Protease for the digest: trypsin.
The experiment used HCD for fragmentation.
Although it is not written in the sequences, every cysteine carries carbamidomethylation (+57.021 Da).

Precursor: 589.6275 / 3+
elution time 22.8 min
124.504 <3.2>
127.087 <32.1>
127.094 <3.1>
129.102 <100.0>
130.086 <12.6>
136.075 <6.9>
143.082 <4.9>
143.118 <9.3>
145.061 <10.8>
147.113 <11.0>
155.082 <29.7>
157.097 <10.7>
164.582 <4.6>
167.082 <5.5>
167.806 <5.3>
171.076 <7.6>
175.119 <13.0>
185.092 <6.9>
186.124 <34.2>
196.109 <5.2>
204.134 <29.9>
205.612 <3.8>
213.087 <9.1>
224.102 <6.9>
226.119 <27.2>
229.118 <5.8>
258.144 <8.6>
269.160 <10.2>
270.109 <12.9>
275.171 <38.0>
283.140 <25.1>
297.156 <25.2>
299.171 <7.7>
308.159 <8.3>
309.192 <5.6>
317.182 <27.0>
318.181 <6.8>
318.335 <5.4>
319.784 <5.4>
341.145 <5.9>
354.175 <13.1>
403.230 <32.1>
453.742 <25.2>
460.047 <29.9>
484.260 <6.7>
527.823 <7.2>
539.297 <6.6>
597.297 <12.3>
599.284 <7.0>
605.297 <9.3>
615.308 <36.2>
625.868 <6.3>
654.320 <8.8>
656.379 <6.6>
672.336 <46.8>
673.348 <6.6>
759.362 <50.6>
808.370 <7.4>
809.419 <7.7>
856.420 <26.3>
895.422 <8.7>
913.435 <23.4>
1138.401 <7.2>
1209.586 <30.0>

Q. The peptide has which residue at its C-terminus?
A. The residue is lysine (K).

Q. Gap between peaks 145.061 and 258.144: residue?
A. Observed 113.083, residue mass 113.084, matched to leucine or isoleucine (L/I).

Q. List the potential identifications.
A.
1. SGLDGKPGAAGPSGPN[+0.9840]GAAGK (secure, 99%)

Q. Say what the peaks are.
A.
ion	m/z
y1-18	129.102
y1-17	130.086
b2	145.061
y1	147.113
y2-18	186.124
y2	204.134
internal PGA	226.119
b3	258.144
internal GPN[+0.9840]	270.109
y3	275.171
internal PGAA	297.156
y7^2+	308.159
internal PN[+0.9840]GA	341.145
internal PGAAG	354.175
y5	403.230
y15^2+	605.297
y7	615.308
y8	672.336
y9	759.362
y10	856.420
y11-18	895.422
y11	913.435
y15	1209.586

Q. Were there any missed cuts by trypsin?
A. Missed cleavages: none.

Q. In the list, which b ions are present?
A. b2 and b3.

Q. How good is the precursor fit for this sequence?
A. Taking 589.6271 as the calculated m/z, the error equals +0.7 ppm.

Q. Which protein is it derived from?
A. Collagen alpha-1(VII) chain (COL7A1, Q02388), residues 1781 to 1801.